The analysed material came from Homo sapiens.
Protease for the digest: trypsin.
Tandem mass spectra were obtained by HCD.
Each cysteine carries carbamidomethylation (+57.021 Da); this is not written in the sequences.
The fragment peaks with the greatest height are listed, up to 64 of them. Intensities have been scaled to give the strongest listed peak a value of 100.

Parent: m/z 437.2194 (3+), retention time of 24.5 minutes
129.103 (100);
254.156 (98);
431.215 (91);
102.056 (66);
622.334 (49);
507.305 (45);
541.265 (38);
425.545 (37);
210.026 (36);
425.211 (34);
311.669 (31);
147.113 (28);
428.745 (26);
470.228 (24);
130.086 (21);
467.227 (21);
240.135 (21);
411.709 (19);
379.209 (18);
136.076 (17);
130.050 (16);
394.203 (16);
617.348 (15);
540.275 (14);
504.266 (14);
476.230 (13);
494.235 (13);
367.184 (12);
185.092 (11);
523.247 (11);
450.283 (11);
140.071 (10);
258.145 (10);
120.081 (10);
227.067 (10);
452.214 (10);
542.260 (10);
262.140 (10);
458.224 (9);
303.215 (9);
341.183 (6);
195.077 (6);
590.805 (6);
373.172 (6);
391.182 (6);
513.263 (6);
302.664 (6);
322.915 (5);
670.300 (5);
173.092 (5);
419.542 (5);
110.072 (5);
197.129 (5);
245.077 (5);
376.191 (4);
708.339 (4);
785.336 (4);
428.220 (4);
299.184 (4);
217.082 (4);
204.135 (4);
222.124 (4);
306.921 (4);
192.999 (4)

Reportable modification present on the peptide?
None to report.

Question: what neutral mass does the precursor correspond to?
It comes to 1308.636 Da, via (m/z − 1.00728) × 3.

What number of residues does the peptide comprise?
11 residues in total.

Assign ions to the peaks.
147.113 (y_1), 303.215 (y_2), 450.283 (y_3), 507.305 (y_4), 254.156 (y_4²⁺), 622.334 (y_5), 311.669 (y_5²⁺), 376.191 (y_6²⁺), 411.709 (y_7²⁺), 476.230 (y_8²⁺), 540.275 (y_9²⁺), 590.805 (y_10²⁺), 394.203 (y_10³⁺), 129.103 (y_1-H2O), 130.086 (y_1-NH3), 302.664 (y_5-H2O²⁺), 367.184 (y_6-H2O²⁺), 467.227 (y_8-H2O²⁺), 341.183 (b_3-H2O), 470.228 (b_4-H2O), 541.265 (b_5-H2O), 670.300 (b_6-H2O), 785.336 (b_7-H2O), 102.056 (a_1), 431.215 (precursor-H2O³⁺), 217.082 (ED-CO internal), 227.067 (ED-H2O internal), 240.135 (KE-H2O internal), 245.077 (ED internal), 258.145 (KE internal), 458.224 (KEAE internal), 120.081 (imm F)

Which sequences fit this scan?
ETKEAEDGFRK
Assignment confidence: firm